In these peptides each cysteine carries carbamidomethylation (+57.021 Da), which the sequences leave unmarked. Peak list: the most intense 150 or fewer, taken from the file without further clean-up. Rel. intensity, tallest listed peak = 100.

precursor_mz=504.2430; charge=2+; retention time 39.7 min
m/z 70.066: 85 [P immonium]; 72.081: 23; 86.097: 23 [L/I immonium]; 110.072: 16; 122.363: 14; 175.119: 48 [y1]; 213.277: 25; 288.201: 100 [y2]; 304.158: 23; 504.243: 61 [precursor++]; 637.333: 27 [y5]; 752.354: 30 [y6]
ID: ASPDYADIR
Posterior probability: 99%
Elemental formula: C43H66N12O16
Monoisotopic mass: 1006.4720 Da
Intensity explained: 79%
Bonds covered: 4 of 8
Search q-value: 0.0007
Residues the ladder does not order: A1-P3, Y5-D7

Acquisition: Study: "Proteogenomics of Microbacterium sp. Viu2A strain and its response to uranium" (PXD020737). The specimen is from Microbacterium sp. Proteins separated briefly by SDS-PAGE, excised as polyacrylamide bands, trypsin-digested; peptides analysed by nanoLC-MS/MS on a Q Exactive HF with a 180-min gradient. Conditions of this sample: strain: Viu2A. The proteins had been digested by trypsin. Acquisition was done on Q Exactive HF.